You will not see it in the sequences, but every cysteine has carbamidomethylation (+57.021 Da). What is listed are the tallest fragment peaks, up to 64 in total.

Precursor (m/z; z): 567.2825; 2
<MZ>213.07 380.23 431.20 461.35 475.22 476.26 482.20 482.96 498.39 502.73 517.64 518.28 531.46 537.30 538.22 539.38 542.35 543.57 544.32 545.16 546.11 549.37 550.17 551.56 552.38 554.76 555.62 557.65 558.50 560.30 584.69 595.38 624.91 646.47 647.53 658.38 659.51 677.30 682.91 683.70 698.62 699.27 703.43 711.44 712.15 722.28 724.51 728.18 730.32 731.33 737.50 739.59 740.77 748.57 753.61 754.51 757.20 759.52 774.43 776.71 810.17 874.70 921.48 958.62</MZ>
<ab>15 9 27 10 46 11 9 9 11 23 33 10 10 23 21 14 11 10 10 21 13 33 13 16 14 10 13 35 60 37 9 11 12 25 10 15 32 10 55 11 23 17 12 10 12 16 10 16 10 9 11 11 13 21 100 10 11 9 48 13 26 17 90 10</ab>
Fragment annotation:
431.20  y4
560.30  y5
659.51  y6
774.43  y7
921.48  y8
461.35  y8²⁺
213.07  b2
475.22  b4
703.43  b6
558.50  parent-H2O²⁺
476.26  b4+i
Candidate: [Delta:H(2)C(2)]-VSFDVEQGAR
Est. probability: 0.70

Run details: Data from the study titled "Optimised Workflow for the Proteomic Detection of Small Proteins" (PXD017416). Sample species: Bacillus subtilis subsp. subtilis str. 168. Sample details: strain: 168 trp+; material: cells (intracellular proteins); extract: Lys-C digest; method: LTQ Orbitrap Elite, CID. Acquired with CID fragmentation. Expect fragment mass errors of up to 0.5 m/z.